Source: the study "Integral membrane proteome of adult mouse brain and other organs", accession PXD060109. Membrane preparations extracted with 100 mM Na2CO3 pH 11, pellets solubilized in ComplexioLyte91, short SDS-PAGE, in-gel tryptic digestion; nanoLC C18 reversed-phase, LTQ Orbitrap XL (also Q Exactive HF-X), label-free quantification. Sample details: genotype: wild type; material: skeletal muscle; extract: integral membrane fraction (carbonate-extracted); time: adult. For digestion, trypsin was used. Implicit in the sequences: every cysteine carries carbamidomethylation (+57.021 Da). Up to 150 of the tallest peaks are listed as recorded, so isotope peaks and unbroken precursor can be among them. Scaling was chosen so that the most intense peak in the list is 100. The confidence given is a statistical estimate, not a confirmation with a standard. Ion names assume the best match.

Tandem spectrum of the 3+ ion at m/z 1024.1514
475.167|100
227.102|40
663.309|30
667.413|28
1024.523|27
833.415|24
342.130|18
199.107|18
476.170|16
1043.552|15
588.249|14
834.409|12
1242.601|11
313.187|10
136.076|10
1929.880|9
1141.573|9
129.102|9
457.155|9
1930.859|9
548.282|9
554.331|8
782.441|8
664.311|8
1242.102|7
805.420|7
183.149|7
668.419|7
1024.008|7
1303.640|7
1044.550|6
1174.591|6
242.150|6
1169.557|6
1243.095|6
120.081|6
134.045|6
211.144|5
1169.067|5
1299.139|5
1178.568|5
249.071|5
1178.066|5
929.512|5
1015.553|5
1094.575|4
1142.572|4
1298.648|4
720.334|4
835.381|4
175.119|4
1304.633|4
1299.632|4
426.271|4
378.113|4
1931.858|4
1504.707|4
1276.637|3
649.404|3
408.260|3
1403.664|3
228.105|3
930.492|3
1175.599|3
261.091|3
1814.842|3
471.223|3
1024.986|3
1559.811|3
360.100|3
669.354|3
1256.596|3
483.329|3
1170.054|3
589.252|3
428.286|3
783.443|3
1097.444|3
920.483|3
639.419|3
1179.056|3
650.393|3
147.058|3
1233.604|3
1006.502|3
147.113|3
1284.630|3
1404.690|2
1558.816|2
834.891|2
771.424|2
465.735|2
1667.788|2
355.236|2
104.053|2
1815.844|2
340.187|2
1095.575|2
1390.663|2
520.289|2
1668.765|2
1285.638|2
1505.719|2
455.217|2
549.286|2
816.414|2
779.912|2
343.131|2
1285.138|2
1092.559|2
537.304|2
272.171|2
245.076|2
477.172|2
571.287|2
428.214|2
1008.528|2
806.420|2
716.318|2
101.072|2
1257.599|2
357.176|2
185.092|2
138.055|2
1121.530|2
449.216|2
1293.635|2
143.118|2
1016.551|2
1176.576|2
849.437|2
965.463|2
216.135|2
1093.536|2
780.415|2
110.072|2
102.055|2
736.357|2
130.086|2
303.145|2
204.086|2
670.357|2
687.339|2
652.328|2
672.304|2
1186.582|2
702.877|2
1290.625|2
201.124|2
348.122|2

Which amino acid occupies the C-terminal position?
Aspartate (D)

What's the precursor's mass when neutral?
It is 3069.432 Da, since (m/z − 1.00728) × 3 gives that value.

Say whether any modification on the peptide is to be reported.
Yes, this peptide carries deamidation on N5.

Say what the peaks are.
y1+ +D = 134.05, y2+ +D = 249.07, y3+ +E = 378.11, y4+ +P = 475.17, y5+ +L = 588.25, y6+ +Q = 716.32, y10+ = 1141.57, y10++ = 571.29, y11+ +D = 1256.60, y12+ +F = 1403.66, b3+ +YRE = 449.22, b4+ +V = 548.28, b5+ +N(deam) = 663.31, b6+ +G = 720.33, b7+ +L = 833.42, b8++ +P = 465.74, b9+ +I = 1043.55, b10+ +M = 1174.59, b11+ +E = 1303.64, b11++ = 652.33, b12+ +S = 1390.66, b13+ +N = 1504.71, b14+ +Y = 1667.79, b15+ +F = 1814.84, b16+ +D = 1929.88, b19++ +PSK = 1121.53, b20++ +I = 1178.07, b21++ +Q = 1242.10, b22++ +L = 1298.65, y3-H2O+ = 360.10, y4-H2O+ = 457.16, b2-NH3+ = 303.15, b20-H2O++ = 1169.07, b21-NH3++ = 1233.60, a4+ = 520.29, a7+ = 805.42, a9+ = 1015.55, int(LP-CO) = 183.15, int(PS) = 185.09, int(PE-CO) = 199.11, int(LP) = 211.14, int(SK) = 216.14, int(PE) = 227.10, int(IQ) = 242.15, int(ED) = 245.08, int(ME) = 261.09, int(PSK) = 313.19, int(LPE) = 340.19, int(PED) = 342.13, int(MES) = 348.12, int(IQL) = 355.24, int(PSKI) = 426.27, int(DPSK) = 428.21, int(LPED) = 455.22, int(KIQL) = 483.33, int(PSKIQ) = 554.33, int(PSKIQL) = 667.41, int(PIMESN) = 672.30, imm. Q = 101.07, imm. E = 102.06, imm. M = 104.05, imm. F = 120.08, imm. Y = 136.08, int(PE) 13C = 228.11, int(PED) 13C = 343.13, y4+ 13C = 476.17, y4+ 13C2 = 477.17, b4+ 13C = 549.29, y5+ 13C = 589.25, b5+ 13C = 664.31, int(PSKIQL) 13C = 668.42, a7+ 13C = 806.42, a9+ 13C = 1016.55, b9+ 13C = 1044.55, y10+ 13C = 1142.57, b10+ 13C = 1175.60, b20++ 13C = 1178.57, b21++ 13C = 1242.60, b21++ 13C2 = 1243.10, y11+ 13C = 1257.60, b22++ 13C = 1299.14, b22++ 13C2 = 1299.63, b11+ 13C = 1304.63, b13+ 13C = 1505.72, b15+ 13C = 1815.84

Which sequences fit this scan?
YREVN(deam)GLPIMESNYFDPSKIQLPEDD
Conf.: confident, 99%
Could also be: none found

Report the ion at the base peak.
The peak at m/z 475.167 is the ion y4+, which here means the last 4 residues (PEDD), charge 1+.

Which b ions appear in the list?
b3, b4, b5, b6, b7, b8, b9, b10, b11, b12, b13, b14, b15, b16, b19, b20, b21 and b22.

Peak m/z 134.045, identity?
Peak at m/z 134.045, assigned y1+: the last residue (D), charge 1+.

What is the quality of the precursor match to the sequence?
Error in ppm: +1.5 (calculated m/z 1024.1499).